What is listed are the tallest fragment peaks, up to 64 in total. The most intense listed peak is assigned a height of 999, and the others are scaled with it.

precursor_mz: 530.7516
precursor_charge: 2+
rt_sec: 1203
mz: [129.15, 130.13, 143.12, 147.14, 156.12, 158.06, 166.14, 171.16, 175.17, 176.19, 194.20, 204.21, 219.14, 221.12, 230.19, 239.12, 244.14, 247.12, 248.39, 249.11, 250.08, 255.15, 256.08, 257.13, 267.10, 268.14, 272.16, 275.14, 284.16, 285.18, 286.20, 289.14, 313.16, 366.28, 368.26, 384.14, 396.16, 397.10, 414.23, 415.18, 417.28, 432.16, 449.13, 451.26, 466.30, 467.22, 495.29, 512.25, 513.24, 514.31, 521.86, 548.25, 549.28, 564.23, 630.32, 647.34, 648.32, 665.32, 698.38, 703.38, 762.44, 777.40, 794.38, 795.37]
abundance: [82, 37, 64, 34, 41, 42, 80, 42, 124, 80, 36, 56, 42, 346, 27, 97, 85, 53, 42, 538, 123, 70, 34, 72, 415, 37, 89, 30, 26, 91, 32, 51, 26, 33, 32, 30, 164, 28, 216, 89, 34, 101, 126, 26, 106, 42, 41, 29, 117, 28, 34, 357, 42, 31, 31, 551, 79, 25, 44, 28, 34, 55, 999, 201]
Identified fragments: y1 +R at 175.17; y2 +N at 289.14; y3 +C[Carbamidomethyl] at 449.13; y4 +V at 548.25; y5 +V at 647.34; y6 +F at 794.38; y7^2+ +H at 466.30; b2 +EH at 267.10; b3 +F at 414.23; b4 +V at 513.24; y1-NH3 at 158.06; y2-NH3 at 272.16; y3-NH3 at 432.16; y5-NH3 at 630.32; y6-NH3 at 777.40; b2-H2O at 249.11; b3-H2O at 396.16; b4-H2O at 495.29; a2 at 239.12; b3-H2O M+1 at 397.10; b4 M+1 at 514.31; y4 M+1 at 549.28; y5 M+1 at 648.32; y6 M+1 at 795.37
Best hit: EHFVVC[Carbamidomethyl]NR
Chance of being right: 99%
Not ruled out: none in contention
Elemental formula: C45H69N15O13S
Monoisotopic mass: 1059.4920 Da
Precursor mass error: -3.2 ppm
Matched intensity: 68%
Backbone bonds with an ion: 7 of 7
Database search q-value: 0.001
Source protein: WD40 repeat-containing protein SMU1 (SMU1, Q2TAY7)
Protein's organism: Homo sapiens
Precursor neutral mass: 1059.489 Da
Peptide ends: one end was not made by the enzyme
Order taken from the database: none

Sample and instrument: The sample material stems from Homo sapiens. Recorded for this sample: run type: fraction series; strain: HCCLM3; material: cultured cells; health: hepatocellular carcinoma; medium: DMEM with 10% fetal bovine serum; extract: whole-cell lysate tryptic peptides, high-pH reversed-phase fractionated; fraction: 3. The protein sample was treated with trypsin for digestion. Fragmentation was carried out by HCD, with Q Exactive HF as the instrument. Low-resolution MS/MS; allow 0.5 m/z on fragment masses.